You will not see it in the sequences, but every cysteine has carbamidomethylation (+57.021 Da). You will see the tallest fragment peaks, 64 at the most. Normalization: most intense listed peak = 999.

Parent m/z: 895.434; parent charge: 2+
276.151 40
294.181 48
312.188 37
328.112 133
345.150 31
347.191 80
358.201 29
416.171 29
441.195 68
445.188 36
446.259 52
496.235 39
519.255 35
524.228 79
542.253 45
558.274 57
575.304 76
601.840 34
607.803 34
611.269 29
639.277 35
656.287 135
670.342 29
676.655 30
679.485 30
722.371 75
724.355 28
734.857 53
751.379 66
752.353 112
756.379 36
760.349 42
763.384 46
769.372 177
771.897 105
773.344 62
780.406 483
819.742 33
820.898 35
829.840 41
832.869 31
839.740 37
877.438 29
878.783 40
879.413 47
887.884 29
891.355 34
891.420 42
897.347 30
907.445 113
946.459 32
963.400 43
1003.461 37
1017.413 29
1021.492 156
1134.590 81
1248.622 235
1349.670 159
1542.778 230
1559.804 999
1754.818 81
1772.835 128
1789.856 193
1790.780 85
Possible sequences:
#1 DDPLTNLNNAFEVAEK [80%]
#2 DDPITNLNNAFEVAEK [15%]
I/L variants: identical fragment masses.
Neutral mass: 1788.853 Da
Fragment assignments, taking the likeliest candidate:
- 1559.804: y14
- 780.406: y14^2
- 1248.622: y11
- 1542.778: y14-NH3
- 1789.856: precursor
- 769.372: b7
- 1349.670: y12
- 1021.492: y9
- 656.287: b6
- 328.112: b3
- 907.445: y8
- 752.353: b7-NH3
- 771.897: y14-NH3^2
- 1134.590: y10
- 347.191: y3
- 524.228: b5-H2O
- 575.304: y5
- 722.371: y6
- 441.195: b4
- 558.274: y5-NH3
- 446.259: y4
- 542.253: b5
- 276.151: y2

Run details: The protein sample was treated with trypsin for digestion. MS instrument: timsTOF Pro.